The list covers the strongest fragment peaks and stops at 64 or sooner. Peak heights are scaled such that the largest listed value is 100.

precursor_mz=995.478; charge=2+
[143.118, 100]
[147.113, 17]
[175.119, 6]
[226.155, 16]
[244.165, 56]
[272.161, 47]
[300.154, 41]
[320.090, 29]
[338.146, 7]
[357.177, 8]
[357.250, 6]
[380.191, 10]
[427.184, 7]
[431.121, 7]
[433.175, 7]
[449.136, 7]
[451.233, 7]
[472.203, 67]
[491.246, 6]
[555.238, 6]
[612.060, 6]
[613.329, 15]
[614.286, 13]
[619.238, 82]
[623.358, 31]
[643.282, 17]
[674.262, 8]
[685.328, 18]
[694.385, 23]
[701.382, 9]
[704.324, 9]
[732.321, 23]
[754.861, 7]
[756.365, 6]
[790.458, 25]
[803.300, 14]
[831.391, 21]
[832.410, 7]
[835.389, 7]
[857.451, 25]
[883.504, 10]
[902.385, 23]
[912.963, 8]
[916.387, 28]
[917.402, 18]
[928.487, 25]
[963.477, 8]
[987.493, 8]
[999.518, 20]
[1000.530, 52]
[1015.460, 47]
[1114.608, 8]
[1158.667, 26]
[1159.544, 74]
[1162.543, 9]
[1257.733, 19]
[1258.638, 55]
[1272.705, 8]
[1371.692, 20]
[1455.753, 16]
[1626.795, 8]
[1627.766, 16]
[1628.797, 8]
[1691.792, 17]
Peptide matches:
1. [Carbamidomethyl]-IEGDM[Oxidation]IVC[Carbamidomethyl]AAYAHELPK (fair, 75%)
Interpreted peaks: 143.118 a1, 619.238 b5, 1159.544 y10, 472.203 b4, 244.165 y2, 1258.638 y11, 272.161 a2, 300.154 b2, 623.358 y5, 320.090 internal-GDM[Oxidation], 928.487 y8, 857.451 y7, 732.321 b6, 694.385 y6, 831.391 b7, 999.518 y9, 1371.692 y12, 147.113 y1, 226.155 y2-H2O, 380.191 internal-HEL, 704.324 a6, 1626.795 y15-CH4SO, 963.477 parent-CH4SO++, 357.177 b3, 433.175 internal-GDM[Oxidation]I, 451.233 internal-AHEL, 338.146 internal-AHE, 449.136 internal-EGDM[Oxidation], 357.250 y3, 555.238 b5-CH4SO

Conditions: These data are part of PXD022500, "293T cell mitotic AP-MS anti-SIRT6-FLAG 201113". The sample was prepared from Homo sapiens. Sample conditions: strain: HEK293T; material: cells; treatment: paclitaxel (mitotic arrest); time: mitosis; medium: DMEM with 10% fetal bovine serum; extract: anti-FLAG immunoprecipitation, in-gel digest. Digestion was done with trypsin. The spectra come from Q Exactive HF, and fragmentation was by HCD.